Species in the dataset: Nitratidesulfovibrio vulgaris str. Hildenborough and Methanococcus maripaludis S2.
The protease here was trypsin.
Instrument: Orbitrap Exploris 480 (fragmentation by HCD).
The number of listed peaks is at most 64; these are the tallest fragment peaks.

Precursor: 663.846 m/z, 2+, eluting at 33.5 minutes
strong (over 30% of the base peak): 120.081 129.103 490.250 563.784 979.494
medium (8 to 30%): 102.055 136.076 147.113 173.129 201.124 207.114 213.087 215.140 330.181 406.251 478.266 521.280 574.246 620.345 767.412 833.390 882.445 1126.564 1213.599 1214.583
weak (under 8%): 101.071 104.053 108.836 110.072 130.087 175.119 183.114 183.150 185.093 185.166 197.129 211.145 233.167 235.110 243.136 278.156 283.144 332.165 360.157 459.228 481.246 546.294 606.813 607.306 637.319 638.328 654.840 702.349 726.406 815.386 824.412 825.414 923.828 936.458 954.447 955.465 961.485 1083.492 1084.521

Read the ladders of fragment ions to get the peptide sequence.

The precursor's neutral mass is 1325.677 Da, given m/z 663.846 and charge 2+.

y ladder, starting at 19.018 for water plus a proton, read from the C-terminus:
y1 147.113: +128.095 = K
y2 278.156: +131.043 = M
y3 406.251: +128.095 = K
y4 521.280: +115.029 = D
y5 620.345: +99.065 = V
y6 767.412: +147.067 = F
y7 882.445: +115.033 = D
y8 979.494: +97.049 = P
y9 1126.564: +147.070 = F
y10 1213.599: +87.035 = S
Subtract the last y ion from the whole peptide (MH+): 113.09 = L/I

Answer: the peptide is ISFPDFVDKMK, with calculated mass 1325.669 Da. Caveat: nothing in these steps tells L from I.

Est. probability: 99%
Fragment annotation: {"y1": 147.113, "y2": 278.156, "y3": 406.251, "y4": 521.280, "y5": 620.345, "y6": 767.412, "y7": 882.445, "y8": 979.494, "y8^2+": 490.250, "y9": 1126.564, "y9^2+": 563.784, "y10": 1213.599, "y10^2+": 607.306, "b2": 201.124, "y1-H2O": 129.103, "y1-NH3": 130.087, "y8-H2O": 961.485, "y8-H2O^2+": 481.246, "b2-H2O": 183.114, "b3-H2O": 330.181, "a2": 173.129, "parent-H2O^2+": 654.840, "int. PD-CO": 185.093, "int. SF-CO": 207.114, "int. PD": 213.087, "int. SF": 235.110, "int. FPD": 360.157, "int. PDFV": 459.228, "int. PDFVDK": 702.349, "M immonium": 104.053, "F immonium": 120.081}